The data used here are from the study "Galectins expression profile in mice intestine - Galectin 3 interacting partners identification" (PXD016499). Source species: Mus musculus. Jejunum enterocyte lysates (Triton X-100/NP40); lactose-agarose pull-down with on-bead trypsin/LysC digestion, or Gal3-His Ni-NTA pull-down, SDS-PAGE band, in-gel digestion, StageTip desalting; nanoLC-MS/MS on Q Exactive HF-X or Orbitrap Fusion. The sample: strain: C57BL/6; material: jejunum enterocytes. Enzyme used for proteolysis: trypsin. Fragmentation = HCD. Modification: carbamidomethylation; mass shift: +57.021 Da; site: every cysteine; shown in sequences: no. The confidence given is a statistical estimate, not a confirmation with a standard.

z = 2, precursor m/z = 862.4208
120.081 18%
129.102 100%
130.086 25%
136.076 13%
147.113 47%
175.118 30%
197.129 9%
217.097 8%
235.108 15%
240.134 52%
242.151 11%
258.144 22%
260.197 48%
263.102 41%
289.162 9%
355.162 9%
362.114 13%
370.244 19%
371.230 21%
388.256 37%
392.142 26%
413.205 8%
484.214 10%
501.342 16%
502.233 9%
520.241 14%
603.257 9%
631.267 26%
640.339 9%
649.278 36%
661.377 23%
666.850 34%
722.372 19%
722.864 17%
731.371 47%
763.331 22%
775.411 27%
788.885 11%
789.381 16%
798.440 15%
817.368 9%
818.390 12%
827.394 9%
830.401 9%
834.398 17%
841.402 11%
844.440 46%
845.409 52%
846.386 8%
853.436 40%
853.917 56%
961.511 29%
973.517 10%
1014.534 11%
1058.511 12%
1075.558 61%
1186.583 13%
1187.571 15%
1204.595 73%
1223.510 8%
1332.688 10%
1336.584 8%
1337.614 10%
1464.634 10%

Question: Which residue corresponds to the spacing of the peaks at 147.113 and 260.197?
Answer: Difference 113.084, in line with leucine or isoleucine (L/I) (residue mass 113.084).

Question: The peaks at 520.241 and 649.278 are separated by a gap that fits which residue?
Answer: The gap equals 129.037 and corresponds to glutamate (E), which has a residue mass of 129.043.

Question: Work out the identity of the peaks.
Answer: 129.102 y1-H2O, 1204.595 y10, 1075.558 y9, 853.917 p-NH3++, 240.134 EK-H2O internal, 845.409 y7-NH3, 260.197 y2, 147.113 y1, 731.371 y12++, 844.440 y7-H2O, 263.102 b2, 388.256 y3, 649.278 b5, 666.850 y11++, 961.511 y8, 775.411 y6, 392.142 b3, 631.267 b5-H2O, 130.086 y1-NH3, 661.377 y5, 763.331 b6, 258.144 EK internal, 371.230 y3-NH3, 370.244 y3-H2O, 722.372 y12-H2O++, 120.081 imm F, 722.864 y12-NH3++, 789.381 y13++ isotope, 501.342 y4, 235.108 a2, 1187.571 y10-NH3, 520.241 b4, 362.114 SNC internal, 1186.583 y10-H2O, 1058.511 y9-NH3, 788.885 y13++, 242.151 IQ internal, 1464.634 b12, 1332.688 y11, 603.257 b10-H2O++, 502.233 b4-H2O, 1336.584 b11, 1223.510 b10

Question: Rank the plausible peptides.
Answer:
1) FDEKENVSNCIQLK (firm)

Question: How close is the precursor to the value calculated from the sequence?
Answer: Error +1.4 ppm vs. calculated m/z 862.4196.

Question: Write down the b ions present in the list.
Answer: b2, b3, b4, b5, b6, b10, b11 and b12.

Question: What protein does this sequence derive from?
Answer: Malignant T-cell-amplified sequence 1 (Mcts1, Q9DB27), residues 5 to 18.

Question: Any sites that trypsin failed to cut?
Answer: 1, located after K4.